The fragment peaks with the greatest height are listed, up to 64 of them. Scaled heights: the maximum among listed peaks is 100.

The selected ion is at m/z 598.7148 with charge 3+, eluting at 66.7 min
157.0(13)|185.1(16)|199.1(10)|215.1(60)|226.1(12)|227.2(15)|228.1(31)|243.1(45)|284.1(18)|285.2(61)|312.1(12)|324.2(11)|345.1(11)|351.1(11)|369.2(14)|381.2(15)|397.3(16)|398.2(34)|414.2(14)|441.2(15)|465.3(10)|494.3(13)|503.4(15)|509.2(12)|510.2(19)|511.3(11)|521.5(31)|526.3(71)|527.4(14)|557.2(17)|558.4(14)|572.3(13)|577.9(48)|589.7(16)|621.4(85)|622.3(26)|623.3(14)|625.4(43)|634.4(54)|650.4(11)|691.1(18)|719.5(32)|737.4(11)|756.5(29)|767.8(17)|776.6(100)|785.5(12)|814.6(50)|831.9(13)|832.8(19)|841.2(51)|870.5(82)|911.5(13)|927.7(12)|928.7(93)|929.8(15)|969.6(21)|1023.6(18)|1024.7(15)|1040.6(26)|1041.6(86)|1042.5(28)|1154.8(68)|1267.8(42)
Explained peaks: 185.1 -> y1 +R[Label:13C(6)15N(4)], 621.4 -> y5, 814.6 -> y7 +GK[Label:13C(6)15N(2)], 928.7 -> y8 +N, 465.3 -> y8++, 1041.6 -> y9 +L, 521.5 -> y9++, 1154.8 -> y10 +L, 577.9 -> y10++, 1267.8 -> y11 +L, 634.4 -> y11++, 691.1 -> y12++ +L, 719.5 -> y13++ +G, 776.6 -> y14++ +N, 841.2 -> y15++ +E, 243.1 -> b2 +IE, 414.2 -> b4 +NG, 911.5 -> y8-NH3, 397.3 -> b4-NH3, 509.2 -> b5-H2O, 215.1 -> a2, 510.2 -> b5-NH3 or b10-H2O++, 622.3 -> y5 13C, 929.8 -> y8 13C, 1042.5 -> y9 13C
Top hit: IENGLLLLNGK[Label:13C(6)15N(2)]PLLIR[Label:13C(6)15N(4)] (firm)
Chemical formula: C70[13C]12H146N16[15N]6O21; Calculated mass: 1793.1258 Da; Precursor mass error: -1.8 ppm; Cleavages seen: 11 of 15; Protein match: Beta-galactosidase (lacZ, P00722); Position in protein: 338-353; Organism: Escherichia coli; Neutral mass: 1793.123 Da

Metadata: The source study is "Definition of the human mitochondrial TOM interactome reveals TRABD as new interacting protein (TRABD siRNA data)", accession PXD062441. Derived from Homo sapiens. Digested with trypsin. Setup: Orbitrap Ascend, HCD. Fragment tolerance: 0.5 m/z.